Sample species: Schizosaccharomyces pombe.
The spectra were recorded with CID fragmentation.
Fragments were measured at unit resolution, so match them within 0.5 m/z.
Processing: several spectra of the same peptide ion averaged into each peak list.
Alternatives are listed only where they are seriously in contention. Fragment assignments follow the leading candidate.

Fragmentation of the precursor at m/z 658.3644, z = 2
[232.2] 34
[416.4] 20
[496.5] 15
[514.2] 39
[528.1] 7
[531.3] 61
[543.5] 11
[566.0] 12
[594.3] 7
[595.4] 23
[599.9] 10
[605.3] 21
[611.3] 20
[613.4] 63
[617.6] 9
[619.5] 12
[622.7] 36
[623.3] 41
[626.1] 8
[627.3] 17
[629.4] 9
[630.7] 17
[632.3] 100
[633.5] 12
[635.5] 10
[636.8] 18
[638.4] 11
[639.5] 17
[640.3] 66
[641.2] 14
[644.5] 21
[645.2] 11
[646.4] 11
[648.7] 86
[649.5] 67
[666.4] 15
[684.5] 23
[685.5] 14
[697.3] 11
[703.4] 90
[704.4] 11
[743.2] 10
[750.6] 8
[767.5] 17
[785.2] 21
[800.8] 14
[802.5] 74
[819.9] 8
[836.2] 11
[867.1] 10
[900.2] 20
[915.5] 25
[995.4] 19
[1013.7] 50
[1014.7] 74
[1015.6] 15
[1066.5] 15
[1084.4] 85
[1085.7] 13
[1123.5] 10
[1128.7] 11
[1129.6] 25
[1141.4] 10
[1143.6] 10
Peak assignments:
y6: 632.3
y7: 703.4
b11: 1084.4
y8: 802.5
b6: 613.4
y5: 531.3
b10: 1013.7
b5: 514.2
y2: 232.2
y9: 915.5
b7: 684.5
b6-H2O: 595.4
y4: 416.4
b8-H2O: 767.5
b11-H2O: 1066.5
b7-H2O: 666.4
y7 M+1: 704.4
b12-H2O: 1123.5
y11: 1143.6
What it could be: {"TADILVATDIAGR": "very high, 99%"}
Mods: none
Formula: C56H98N16O20
Calculated monoisotopic mass: 1314.7143 Da
Share of listed intensity explained: 46%
Residues whose order the peaks leave open: T1-A2, D3-I4, G12-R13